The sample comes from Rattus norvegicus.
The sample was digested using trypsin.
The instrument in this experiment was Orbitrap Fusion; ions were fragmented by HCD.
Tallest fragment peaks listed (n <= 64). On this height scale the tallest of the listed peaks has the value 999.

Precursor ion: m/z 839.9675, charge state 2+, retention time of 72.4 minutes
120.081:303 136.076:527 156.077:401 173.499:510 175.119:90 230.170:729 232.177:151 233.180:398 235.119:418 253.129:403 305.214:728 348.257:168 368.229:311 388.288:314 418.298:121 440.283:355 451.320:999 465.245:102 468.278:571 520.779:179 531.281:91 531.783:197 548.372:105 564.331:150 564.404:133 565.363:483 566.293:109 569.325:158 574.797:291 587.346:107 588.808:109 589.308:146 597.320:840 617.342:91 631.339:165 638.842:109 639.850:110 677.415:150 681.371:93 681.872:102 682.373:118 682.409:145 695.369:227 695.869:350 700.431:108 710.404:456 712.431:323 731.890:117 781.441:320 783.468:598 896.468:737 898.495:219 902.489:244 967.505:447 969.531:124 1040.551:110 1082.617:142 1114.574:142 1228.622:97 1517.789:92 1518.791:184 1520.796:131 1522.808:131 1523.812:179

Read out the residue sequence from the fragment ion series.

Neutral precursor mass: 1677.920 Da, from m/z 839.9675 at charge 2+.

The y-ion series, read from the C-terminus, with a start of 19.018 (water plus a proton):
y1 451.320: +432.302 = K(+304.21)
y2 565.363: +114.043 = N
y3 712.431: +147.068 = F
y4 783.468: +71.037 = A
y5 898.495: +115.027 = D
y6 969.531: +71.036 = A
y7 1082.617: +113.086 = L/I
Step from the last y ion to MH+: 596.31 = a gap consistent with E + Y, after taking off the terminal +304.21

Take a proton (1.007) as the start and read the b series from the N-terminus:
b1 468.278: +467.271 = Y with the terminal +304.21
b2 597.320: +129.042 = E
b3 710.404: +113.084 = L/I
b4 781.441: +71.037 = A
b5 896.468: +115.027 = D
b6 967.505: +71.037 = A
b7 1114.574: +147.069 = F
b8 1228.622: +114.048 = N
What is left from the last b ion to MH+ less water: 432.30 = K(+304.21)

The peptide assignment is [+304.2071]-YELADAFNK[+304.2071], for which the calculated mass is 1677.922 Da. The steps do not tell L from I, so the letters chosen there are not shown by the ladders.

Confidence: 99%
Fragment assignments: y1 (451.320); b2 (597.320); b5 (896.468); cleaved tag (305.214); y4 (783.468); b1 (468.278); imm. Y (136.076); y2 (565.363); b3 (710.404); b6 (967.505); a1 (440.283); y3 (712.431); b4 (781.441); imm. F (120.081); y5 (898.495); a2 (569.325); a3 (682.409); y7 (1082.617); b7 (1114.574); y6 (969.531); b8 (1228.622)